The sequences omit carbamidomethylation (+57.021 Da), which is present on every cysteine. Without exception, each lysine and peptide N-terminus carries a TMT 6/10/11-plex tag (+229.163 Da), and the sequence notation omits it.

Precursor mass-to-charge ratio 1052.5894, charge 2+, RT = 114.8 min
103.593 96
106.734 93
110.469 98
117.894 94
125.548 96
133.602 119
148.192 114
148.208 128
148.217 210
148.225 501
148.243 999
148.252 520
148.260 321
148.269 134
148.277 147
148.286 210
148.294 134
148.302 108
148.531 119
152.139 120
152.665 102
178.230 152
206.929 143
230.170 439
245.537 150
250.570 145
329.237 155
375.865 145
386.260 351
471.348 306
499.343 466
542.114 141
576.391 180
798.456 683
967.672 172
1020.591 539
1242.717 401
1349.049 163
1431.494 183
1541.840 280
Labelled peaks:
ion	m/z
whole tag	230.170
b(1)+	329.237
b(2)+	386.260
a(3)+	471.348
b(3)+	499.343
y(3)+	576.391
b(6)+	798.456
precursor-CH4SO++	1020.591
y(11)-CH4SO+	1242.717
y(14)-CH4SO+	1541.840
Interpretation: VGIPSDPSASM[+15.9949]GALISK
Confidence: 0.90
Modifications: oxidation on M11
Intensity explained: 39%
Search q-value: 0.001
From protein: Aldehyde dehydrogenase domain-containing protein (ALDH8A1, A0ABI7X8L8)
Location: 347-363
Organism: Felis catus
Observed mass: 2103.164 Da

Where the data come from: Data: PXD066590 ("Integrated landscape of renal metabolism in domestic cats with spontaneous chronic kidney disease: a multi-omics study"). The analysed material came from Felis catus. Recorded for this sample: material: kidney cortex. The digestion used trypsin. The peptides were measured on Orbitrap Fusion Lumos.